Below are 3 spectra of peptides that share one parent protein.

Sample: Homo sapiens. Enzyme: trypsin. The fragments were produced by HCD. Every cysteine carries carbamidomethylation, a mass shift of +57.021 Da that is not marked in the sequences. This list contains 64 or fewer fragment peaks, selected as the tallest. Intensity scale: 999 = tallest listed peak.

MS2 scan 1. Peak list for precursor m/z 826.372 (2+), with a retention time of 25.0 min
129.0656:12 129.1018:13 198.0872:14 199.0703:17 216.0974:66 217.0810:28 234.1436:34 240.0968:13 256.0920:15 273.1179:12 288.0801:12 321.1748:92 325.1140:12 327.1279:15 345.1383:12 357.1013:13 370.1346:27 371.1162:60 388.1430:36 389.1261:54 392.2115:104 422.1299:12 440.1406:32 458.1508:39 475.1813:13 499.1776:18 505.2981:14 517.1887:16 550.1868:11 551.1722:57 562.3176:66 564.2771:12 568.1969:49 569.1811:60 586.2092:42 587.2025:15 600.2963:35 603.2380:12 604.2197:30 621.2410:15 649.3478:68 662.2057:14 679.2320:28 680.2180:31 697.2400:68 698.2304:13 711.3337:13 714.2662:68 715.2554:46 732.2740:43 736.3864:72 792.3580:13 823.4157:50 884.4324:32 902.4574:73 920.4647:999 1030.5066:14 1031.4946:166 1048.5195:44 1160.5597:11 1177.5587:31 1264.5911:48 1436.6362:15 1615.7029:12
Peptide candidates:
1. TNGDSQ[+0.9840]QPSSSGLASSK: 99%
Fragment ions:
129.1018	y1-H2O
198.0872	b2-H2O
199.0703	b2-NH3
216.0974	b2
217.0810	internal SQ[+0.9840]
234.1436	y2
256.0920	b3-NH3
273.1179	b3
321.1748	y3
327.1279	internal SQ[+0.9840]Q-H2O
345.1383	internal SQ[+0.9840]Q
370.1346	b4-H2O
371.1162	b4-NH3
388.1430	b4
389.1261	internal GDSQ[+0.9840]
392.2115	y4
458.1508	b5-NH3
475.1813	b5
505.2981	y5
562.3176	y6
586.2092	b6-H2O
587.2025	b6-NH3
604.2197	b6
649.3478	y7
714.2662	b7-H2O
715.2554	b7-NH3
732.2740	b7
736.3864	y8
823.4157	y9
902.4574	y10-H2O
920.4647	y10
1030.5066	y11-H2O
1031.4946	y11-NH3
1048.5195	y11
1177.5587	y12
1264.5911	y13
1436.6362	y15

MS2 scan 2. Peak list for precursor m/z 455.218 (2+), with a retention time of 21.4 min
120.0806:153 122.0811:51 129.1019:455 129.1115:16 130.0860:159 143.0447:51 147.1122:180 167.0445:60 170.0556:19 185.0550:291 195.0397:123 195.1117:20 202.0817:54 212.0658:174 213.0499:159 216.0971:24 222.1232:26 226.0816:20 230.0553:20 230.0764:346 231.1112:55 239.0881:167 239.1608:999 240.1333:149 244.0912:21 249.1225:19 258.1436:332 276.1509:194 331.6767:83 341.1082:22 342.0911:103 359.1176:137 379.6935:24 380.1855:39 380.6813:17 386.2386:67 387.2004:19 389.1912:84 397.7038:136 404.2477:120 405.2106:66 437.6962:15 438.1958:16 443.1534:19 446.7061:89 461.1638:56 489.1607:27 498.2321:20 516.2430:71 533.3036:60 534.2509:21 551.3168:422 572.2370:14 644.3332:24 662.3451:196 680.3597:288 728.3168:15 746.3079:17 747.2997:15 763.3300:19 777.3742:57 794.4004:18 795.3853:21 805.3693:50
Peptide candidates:
1. DNEFKEK: 99%
Fragment ions:
120.0806	immonium F
129.1019	y1-H2O
130.0860	y1-NH3
147.1122	y1
202.0817	a2
212.0658	b2-H2O
213.0499	b2-NH3
216.0971	internal NE-CO
226.0816	internal NE-H2O
230.0764	b2
244.0912	internal NE
258.1436	y2-H2O
276.1509	y2
331.6767	y5-H2O++
341.1082	b3-H2O
342.0911	b3-NH3
359.1176	b3
386.2386	y3-H2O
387.2004	internal EFK-H2O
389.1912	y6-NH3++
397.7038	y6++
404.2477	y3
405.2106	internal EFK
446.7061	p-NH3++
489.1607	b4-NH3
533.3036	y4-H2O
534.2509	internal EFKE
551.3168	y4
662.3451	y5-H2O
680.3597	y5
777.3742	y6-NH3
794.4004	y6

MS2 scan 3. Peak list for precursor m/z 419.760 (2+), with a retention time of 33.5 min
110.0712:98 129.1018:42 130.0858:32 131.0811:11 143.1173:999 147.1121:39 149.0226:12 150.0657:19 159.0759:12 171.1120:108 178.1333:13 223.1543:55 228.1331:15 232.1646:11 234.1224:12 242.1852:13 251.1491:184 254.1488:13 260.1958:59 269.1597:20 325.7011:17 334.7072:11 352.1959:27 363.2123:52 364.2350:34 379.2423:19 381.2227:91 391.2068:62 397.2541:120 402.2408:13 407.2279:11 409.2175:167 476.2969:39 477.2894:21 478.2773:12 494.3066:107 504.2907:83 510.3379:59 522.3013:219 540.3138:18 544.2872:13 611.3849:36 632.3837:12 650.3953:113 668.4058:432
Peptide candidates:
1. GIGTLHLK: 99%
Fragment ions:
110.0712	immonium H
129.1018	y1-H2O
130.0858	y1-NH3
131.0811	internal GT-CO
143.1173	a2
147.1121	y1
159.0759	internal GT
171.1120	b2
223.1543	internal LH-CO
228.1331	b3
242.1852	y2-H2O
251.1491	internal LH
260.1958	y2
325.7011	y6-H2O++
334.7072	y6++
352.1959	internal TLH
364.2350	internal LHL
379.2423	y3-H2O
397.2541	y3
409.2175	internal GTLH
510.3379	y4
611.3849	y5
650.3953	y6-H2O
668.4058	y6

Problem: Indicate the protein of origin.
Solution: Nuclear pore complex protein Nup50 (NUP50, Q9UKX7).

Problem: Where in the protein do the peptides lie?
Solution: TNGDSQQPSSSGLASSK (133-149), DNEFKEK (370-376), GIGTLHLK (377-384).

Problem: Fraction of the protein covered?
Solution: The peptides cover 32 of the 468 residues, i.e. 7%.